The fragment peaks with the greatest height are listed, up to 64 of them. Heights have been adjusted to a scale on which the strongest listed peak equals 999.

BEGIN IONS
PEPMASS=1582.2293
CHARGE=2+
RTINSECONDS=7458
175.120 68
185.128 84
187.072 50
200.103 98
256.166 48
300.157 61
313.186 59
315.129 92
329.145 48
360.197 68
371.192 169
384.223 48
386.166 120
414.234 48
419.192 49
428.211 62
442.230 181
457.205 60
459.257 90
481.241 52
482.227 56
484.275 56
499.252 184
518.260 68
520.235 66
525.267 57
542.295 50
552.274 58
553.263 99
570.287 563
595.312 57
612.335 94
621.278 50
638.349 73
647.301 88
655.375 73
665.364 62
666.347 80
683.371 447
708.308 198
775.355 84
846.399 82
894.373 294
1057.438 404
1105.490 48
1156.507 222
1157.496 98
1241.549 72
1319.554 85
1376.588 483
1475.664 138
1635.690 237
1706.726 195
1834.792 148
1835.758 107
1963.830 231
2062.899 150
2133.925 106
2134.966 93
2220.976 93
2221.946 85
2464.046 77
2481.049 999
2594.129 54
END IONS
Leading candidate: ALADAQIPYSAVEQAC[Carbamidomethyl]VGYVYGESTC[Carbamidomethyl]GQR, probability 99%
Precursor error: +1.7 ppm; Intensity explained: 70%; Bond coverage: 24 of 28; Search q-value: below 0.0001; Species: Rattus norvegicus; Order taken from the database: A1-L2, P8-Y9, G22-E23, G27-Q28
Peak assignments: 175.120 [y1], 185.128 [b2], 187.072 [internal AD], 200.103 [internal AQ], 256.166 [b3], 300.157 [internal LAD], 313.186 [internal AQI], 315.129 [internal DAQ], 329.145 [internal EQA], 360.197 [y3], 371.192 [b4], 386.166 [internal ADAQ], 414.234 [a5], 419.192 [internal PYSA], 428.211 [internal DAQI], 442.230 [b5], 518.260 [internal PYSAV], 520.235 [y4], 542.295 [a6], 552.274 [b6-18], 553.263 [b6-17], 570.287 [b6], 621.278 [y5], 647.301 [internal PYSAVE], 655.375 [a7], 665.364 [b7-18], 666.347 [b7-17], 683.371 [b7], 708.308 [y6], 894.373 [y8], 1057.438 [y9], 1156.507 [y10], 1319.554 [y11], 1376.588 [y12], 1475.664 [y13], 1635.690 [y14], 1706.726 [y15], 1834.792 [y16], 1963.830 [y17], 2062.899 [y18], 2133.925 [y19], 2220.976 [y20], 2464.046 [y22-17]

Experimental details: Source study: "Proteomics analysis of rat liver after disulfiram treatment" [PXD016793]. Taxon: Rattus norvegicus. Sample details: strain: Sprague-Dawley; material: liver; treatment: disulfiram; dose: 100 mg/kg body weight; medium: standard diet; time: 12 weeks. Peptides were generated by digestion with trypsin. Fragmentation: HCD; instrument: Q Exactive.